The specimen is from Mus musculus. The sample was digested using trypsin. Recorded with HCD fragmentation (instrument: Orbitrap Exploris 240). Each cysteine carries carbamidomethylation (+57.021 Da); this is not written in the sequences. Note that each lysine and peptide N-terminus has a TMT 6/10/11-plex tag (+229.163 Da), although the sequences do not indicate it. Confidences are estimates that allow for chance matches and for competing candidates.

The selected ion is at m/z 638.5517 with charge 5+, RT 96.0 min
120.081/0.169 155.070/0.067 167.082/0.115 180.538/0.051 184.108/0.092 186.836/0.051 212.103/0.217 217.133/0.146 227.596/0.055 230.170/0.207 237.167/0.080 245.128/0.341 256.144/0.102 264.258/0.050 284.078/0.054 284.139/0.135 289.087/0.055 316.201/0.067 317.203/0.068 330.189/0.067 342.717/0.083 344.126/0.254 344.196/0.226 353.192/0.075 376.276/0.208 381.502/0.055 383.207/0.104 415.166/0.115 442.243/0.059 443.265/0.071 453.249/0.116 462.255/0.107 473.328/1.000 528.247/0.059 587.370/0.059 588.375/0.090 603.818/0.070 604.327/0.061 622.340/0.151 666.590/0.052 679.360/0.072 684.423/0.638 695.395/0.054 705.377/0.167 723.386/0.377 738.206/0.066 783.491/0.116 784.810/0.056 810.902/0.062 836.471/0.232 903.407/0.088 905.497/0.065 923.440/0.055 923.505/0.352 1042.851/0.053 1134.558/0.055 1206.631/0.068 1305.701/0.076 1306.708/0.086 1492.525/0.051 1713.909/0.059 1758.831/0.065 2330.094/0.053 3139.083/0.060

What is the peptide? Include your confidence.
* SFGTTISPWVVPMDALMPFVVPNPK - very high

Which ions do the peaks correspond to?
- imm. F, 120.081
- PN-CO internal, 184.108
- PN internal, 212.103
- PF-CO internal, 217.133
- whole tag, 230.170
- y2^2, 237.167
- PF internal, 245.128
- PW-CO internal, 256.144
- PW internal, 284.139
- b1, 317.203
- y4^2, 342.717
- PMD internal, 344.126
- PFV internal, 344.196
- y1, 376.276
- PWV internal, 383.207
- PMDA internal, 415.166
- PFVV internal, 443.265
- y2, 473.328
- PMDAL internal, 528.247
- y3, 587.370
- b4-H2O, 604.327
- b4, 622.340
- y4, 684.423
- a5, 695.395
- b5-H2O, 705.377
- b5, 723.386
- y5, 783.491
- b6, 836.471
- b7-H2O, 905.497
- b7, 923.505
- b9, 1206.631
- b10, 1305.701
- b10 M+1, 1306.708

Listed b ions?
b1, b4, b5, b6, b7, b9 and b10.